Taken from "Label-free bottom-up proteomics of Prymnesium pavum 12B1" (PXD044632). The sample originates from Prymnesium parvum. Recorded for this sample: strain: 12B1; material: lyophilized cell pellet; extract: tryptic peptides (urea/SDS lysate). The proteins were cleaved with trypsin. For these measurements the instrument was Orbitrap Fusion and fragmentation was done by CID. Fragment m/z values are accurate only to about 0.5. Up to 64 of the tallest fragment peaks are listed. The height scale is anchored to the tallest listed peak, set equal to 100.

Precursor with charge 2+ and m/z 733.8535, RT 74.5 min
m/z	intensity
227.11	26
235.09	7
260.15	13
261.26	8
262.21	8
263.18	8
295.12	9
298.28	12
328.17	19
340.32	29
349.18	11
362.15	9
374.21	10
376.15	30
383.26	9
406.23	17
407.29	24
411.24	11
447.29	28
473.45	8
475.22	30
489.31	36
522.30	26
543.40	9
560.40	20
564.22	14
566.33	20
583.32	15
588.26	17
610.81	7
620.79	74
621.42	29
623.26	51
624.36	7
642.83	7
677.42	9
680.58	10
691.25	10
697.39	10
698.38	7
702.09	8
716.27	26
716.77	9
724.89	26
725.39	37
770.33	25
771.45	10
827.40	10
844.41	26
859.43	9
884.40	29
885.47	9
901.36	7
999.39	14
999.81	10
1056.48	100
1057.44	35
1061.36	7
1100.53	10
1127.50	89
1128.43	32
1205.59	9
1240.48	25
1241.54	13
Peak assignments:
mz,ion
262.21,y2
349.18,y3
406.23,y4
566.33,y5
623.26,y6
770.33,y7
884.40,y8
999.39,y9
1056.48,y10
1127.50,y11
564.22,y11 2+
1240.48,y12
620.79,y12 2+
677.42,y13 2+
227.11,b2
340.32,b3
411.24,b4
583.32,b6
697.39,b7
844.41,b8
901.36,b9
1061.36,b10
1205.59,b12
827.40,b8-NH3
1100.53,b11-H2O
383.26,a4
724.89,parent-H2O 2+
624.36,y6 iso1
771.45,y7 iso1
885.47,y8 iso1
1057.44,y10 iso1
1128.43,y11 iso1
1241.54,y12 iso1
Sequence: ILIAGDNFGC(cam)GSSR
Estimated confidence: secure
Competing matches: n/a
PTMs: carbamidomethylation on C10; Formula: C61H99N19O21S; Share of listed intensity explained: 61%; Cleavages seen: 12 of 13; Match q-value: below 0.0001; Observed mass: 1465.692 Da; Order taken from the database: S13-R14